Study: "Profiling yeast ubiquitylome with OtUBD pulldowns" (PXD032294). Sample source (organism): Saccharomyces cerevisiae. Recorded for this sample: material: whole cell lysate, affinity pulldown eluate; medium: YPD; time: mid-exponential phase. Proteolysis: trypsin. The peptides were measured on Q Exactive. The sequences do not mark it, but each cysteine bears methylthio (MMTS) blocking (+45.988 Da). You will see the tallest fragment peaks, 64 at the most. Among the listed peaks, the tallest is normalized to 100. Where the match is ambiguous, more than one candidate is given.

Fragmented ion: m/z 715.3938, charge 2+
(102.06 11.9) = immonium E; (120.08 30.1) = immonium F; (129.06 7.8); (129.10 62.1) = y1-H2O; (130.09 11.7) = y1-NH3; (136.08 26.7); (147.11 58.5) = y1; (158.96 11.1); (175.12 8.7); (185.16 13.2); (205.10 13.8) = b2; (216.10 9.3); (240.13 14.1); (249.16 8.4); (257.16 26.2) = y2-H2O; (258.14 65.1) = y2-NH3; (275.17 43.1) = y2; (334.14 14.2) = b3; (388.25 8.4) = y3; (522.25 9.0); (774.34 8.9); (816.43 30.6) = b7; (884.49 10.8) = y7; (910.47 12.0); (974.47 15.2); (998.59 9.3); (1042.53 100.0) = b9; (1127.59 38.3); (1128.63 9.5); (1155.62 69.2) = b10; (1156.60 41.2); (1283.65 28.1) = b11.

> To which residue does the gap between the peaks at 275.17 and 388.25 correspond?
Subtraction gives 113.08, which matches the residue mass of leucine or isoleucine (L/I) (113.08).

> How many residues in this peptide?
The peptide is 12 residues long.

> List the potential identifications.
FGEVIRNPEIQK [confident, 99%]

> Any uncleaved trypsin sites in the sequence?
Missed sites: 1, after R6.

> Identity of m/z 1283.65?
The signal at m/z 1283.65 is annotated b11: the first 11 residues (FGEVIRNPEIQ), charge 1+.